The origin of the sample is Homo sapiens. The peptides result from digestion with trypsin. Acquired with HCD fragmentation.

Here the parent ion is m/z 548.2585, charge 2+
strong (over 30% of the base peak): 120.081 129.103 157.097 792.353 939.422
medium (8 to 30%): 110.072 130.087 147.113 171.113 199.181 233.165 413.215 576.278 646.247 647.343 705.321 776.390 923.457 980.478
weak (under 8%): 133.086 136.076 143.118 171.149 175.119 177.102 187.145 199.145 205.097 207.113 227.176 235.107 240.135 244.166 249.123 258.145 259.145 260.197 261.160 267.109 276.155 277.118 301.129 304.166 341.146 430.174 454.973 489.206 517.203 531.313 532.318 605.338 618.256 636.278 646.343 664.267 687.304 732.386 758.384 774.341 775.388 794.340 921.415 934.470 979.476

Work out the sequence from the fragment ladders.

With m/z 548.2585 and charge 2+, the precursor has a neutral mass of 1094.502 Da.

y series, read from the C-terminus, starting from water plus a proton (19.018):
y1 147.113: +128.095 = K
y2 276.155: +129.042 = E
y3 413.215: +137.060 = H
y4 576.278: +163.063 = Y
y5 705.321: +129.043 = E
y6 792.353: +87.032 = S
y7 939.422: +147.069 = F
From the last y ion to the whole peptide (MH+): 156.09 = perhaps R, or G + V (order unknown)

Start at 1.007 (a proton) and follow the b series from the N-terminus:
b ion 157.097: +156.090 = perhaps R, or G + V (order unknown)
b ion 304.166: +147.069 = F

So far the sequence reads <156.090>FSEYHEK, with masses in place of the unread parts.

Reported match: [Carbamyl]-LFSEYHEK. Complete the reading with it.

- [Carbamyl]-L: calculated 156.090, observed 156.090
The peptide's calculated mass is 1094.503 Da.

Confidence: high, 99%
Matched peaks:
  120.081 imm(F)
  129.103 a1
  792.353 y6
  939.422 y7
  157.097 b1
  413.215 y3
  576.278 y4
  147.113 y1
  110.072 imm(H)
  705.321 y5
  130.087 y1-NH3
  258.145 y2-H2O
  267.109 HE internal
  136.076 imm(Y)
  517.203 SEYH internal
  276.155 y2
  430.174 EYH internal
  304.166 b2
  301.129 YH internal
  921.415 y7-H2O
  774.341 y6-H2O
  687.304 y5-H2O
  235.107 FS internal
  207.113 FS-CO internal